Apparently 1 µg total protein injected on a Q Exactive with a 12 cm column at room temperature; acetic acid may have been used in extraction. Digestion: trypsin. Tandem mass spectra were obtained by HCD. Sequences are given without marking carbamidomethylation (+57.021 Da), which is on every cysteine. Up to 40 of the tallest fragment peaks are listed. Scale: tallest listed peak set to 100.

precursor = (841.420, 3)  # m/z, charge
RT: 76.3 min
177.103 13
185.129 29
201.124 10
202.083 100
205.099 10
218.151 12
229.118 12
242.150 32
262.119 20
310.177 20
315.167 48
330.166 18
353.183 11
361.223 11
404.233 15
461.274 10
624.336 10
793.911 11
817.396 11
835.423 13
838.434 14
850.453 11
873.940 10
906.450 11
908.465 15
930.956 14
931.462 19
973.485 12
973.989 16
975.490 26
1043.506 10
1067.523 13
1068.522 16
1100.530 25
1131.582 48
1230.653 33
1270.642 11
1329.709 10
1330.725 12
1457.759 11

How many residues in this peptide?
23 residues.

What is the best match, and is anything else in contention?
IAGFGMMDLEQVVGVHDVSNIYK
Certainty: 99%

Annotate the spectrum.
[(310.18, "y2"), (624.34, "y5"), (838.43, "y7"), (975.49, "y8"), (1131.58, "y10"), (1230.65, "y11"), (1329.71, "y12"), (1457.76, "y13"), (793.91, "y14(2+)"), (850.45, "y15(2+)"), (973.49, "y17(2+)"), (1067.52, "y19(2+)"), (185.13, "b2"), (242.15, "b3"), (835.42, "prec-18(3+)"), (262.12, "int. GFG"), (315.17, "int. SNI"), (973.99, "y17(2+) M+1")]